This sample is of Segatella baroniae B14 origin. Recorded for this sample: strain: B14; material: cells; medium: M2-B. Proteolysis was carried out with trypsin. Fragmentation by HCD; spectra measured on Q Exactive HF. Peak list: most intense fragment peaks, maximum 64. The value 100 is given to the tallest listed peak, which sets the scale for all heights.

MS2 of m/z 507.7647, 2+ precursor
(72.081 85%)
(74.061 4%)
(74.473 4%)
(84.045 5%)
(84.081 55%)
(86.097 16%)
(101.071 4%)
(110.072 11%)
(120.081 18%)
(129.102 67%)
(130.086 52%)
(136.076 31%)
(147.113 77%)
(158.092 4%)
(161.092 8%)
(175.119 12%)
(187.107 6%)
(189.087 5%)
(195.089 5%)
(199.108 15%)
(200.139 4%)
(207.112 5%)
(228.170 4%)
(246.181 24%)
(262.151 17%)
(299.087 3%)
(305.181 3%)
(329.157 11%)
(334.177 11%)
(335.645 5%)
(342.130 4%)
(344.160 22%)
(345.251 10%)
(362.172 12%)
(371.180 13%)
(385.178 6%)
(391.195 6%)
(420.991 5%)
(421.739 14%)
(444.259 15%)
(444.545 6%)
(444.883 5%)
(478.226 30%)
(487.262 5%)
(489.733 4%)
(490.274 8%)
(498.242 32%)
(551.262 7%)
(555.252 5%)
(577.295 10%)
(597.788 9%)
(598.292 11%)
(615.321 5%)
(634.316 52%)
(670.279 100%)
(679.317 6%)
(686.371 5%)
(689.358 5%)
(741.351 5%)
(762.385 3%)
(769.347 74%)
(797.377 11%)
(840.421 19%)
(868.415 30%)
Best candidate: GDRPEDVVK, probability 0.99
PTMs: none
Calculated mass: 1013.5142 Da
Mass error: +0.7 ppm
Intensity explained: 58%
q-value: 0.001
Source protein: Putative lipoprotein (PBR_1205, D8DZ94)
Protein positions: 168-176
Organism: Segatella baroniae
Fragment annotation:
72.081 imm V
84.045 imm E-H2O
84.081 imm K-NH3
129.102 y_1-H2O
130.086 y_1-NH3
147.113 y_1
228.170 y_2-H2O
246.181 y_2
329.157 b_3
335.645 b_6++
342.130 internal-PED
345.251 y_3
385.178 b_7++
421.739 y_7++
555.252 b_5
670.279 b_6
686.371 y_6
741.351 a_7
769.347 b_7
840.421 a_8
868.415 b_8